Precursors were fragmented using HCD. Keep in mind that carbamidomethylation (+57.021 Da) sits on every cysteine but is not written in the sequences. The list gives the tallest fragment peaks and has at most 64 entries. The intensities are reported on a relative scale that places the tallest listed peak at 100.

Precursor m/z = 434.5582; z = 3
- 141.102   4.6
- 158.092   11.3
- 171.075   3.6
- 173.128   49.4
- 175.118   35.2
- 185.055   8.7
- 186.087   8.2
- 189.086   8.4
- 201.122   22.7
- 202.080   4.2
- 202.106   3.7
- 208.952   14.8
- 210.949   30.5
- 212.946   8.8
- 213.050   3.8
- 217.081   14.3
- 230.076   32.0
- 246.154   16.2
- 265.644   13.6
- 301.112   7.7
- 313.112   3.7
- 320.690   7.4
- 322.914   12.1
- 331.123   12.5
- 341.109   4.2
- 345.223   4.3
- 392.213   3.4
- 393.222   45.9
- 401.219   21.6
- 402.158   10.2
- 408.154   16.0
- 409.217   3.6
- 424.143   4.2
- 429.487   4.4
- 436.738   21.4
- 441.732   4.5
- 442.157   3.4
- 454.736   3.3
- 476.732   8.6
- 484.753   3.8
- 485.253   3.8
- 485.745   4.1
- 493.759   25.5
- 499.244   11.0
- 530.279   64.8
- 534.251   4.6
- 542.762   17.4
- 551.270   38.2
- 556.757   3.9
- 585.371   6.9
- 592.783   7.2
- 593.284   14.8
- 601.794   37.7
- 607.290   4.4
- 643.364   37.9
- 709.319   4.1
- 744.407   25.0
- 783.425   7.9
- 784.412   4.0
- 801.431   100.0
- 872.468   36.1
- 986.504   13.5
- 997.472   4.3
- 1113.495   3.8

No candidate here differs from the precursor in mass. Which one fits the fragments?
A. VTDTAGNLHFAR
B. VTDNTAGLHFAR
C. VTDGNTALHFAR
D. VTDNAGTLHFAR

Best fit: D
Tally of matched b and y ions: 11 for A, 13 for B, 11 for C and 16 for D.

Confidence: 99%
Interpreted peaks: 158.092 y1-NH3, 173.128 a2, 175.118 y1, 186.087 internal-NA, 189.086 internal-TD-CO, 201.122 b2, 202.080 internal-DN-CO, 217.081 internal-TD, 230.076 internal-DN, 246.154 y2, 265.644 y4 2+, 301.112 internal-DNA, 313.112 internal-TDN-H2O, 331.123 internal-TDN, 392.213 y7-H2O 2+, 393.222 y3, 401.219 y7 2+, 402.158 internal-TDNA, 409.217 internal-GTLH, 436.738 y8 2+, 484.753 y9-H2O 2+, 485.253 y9-H2O 2+ isotope, 493.759 y9 2+, 530.279 y4, 542.762 y10-NH3 2+, 551.270 y10 2+, 593.284 y11-NH3 2+, 601.794 y11 2+, 643.364 y5, 744.407 y6, 783.425 y7-H2O, 784.412 y7-NH3, 801.431 y7, 872.468 y8, 986.504 y9